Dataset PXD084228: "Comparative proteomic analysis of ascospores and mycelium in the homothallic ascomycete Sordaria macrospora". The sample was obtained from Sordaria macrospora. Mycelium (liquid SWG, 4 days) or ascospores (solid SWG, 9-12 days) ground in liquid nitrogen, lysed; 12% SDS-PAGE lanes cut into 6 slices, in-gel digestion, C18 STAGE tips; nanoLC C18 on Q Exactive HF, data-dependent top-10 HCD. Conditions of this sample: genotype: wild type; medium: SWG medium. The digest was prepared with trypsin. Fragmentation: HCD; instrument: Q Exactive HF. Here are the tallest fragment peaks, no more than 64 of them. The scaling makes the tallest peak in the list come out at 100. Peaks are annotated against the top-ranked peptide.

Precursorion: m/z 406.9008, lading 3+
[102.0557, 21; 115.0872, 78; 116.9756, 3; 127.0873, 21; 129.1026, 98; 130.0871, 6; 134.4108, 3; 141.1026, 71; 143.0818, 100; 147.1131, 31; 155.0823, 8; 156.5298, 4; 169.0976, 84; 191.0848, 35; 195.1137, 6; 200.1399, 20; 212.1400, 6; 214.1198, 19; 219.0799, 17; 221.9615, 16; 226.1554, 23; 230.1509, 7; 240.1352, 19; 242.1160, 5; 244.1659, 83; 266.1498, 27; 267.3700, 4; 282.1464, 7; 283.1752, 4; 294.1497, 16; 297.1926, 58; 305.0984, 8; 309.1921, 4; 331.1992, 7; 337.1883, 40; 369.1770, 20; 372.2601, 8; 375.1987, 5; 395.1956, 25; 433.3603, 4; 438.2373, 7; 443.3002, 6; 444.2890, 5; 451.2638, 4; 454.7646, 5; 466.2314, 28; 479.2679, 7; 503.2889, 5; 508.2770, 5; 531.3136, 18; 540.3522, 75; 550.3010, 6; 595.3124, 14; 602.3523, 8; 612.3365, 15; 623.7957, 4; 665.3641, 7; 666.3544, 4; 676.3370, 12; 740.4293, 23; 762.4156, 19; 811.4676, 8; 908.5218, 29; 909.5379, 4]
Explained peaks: [(102.06, "E immonium"), (115.09, "a2"), (129.10, "y1-H2O"), (130.09, "y1-NH3"), (143.08, "b2"), (147.11, "y1"), (214.12, "b3"), (226.16, "y2-H2O"), (240.14, "int. AAP"), (244.17, "y2"), (266.15, "int. APP"), (297.19, "int. PAK"), (337.19, "int. AAPP"), (369.18, "int. PAAE"), (372.26, "y3"), (443.30, "y4"), (451.26, "a6"), (454.76, "y9++"), (466.23, "int. PPAAE"), (479.27, "b6"), (503.29, "y10++"), (540.35, "y5"), (550.30, "b7"), (740.43, "y7"), (811.47, "y8"), (908.52, "y9")]
Peptide: AAAPPAAEPAKPK [99%]
Calculated monoisotopic mass: 1217.6768 Da | Precursor error: +3.1 ppm | Matched intensity: 62% | Bond coverage: 11 of 12 | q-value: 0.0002 | Source protein: Uncharacterized protein (SMACR_01977, A0A8S8ZPR4) | Protein positions: 304-316 | Organism: Sordaria macrospora | Residues whose order the peaks leave open: none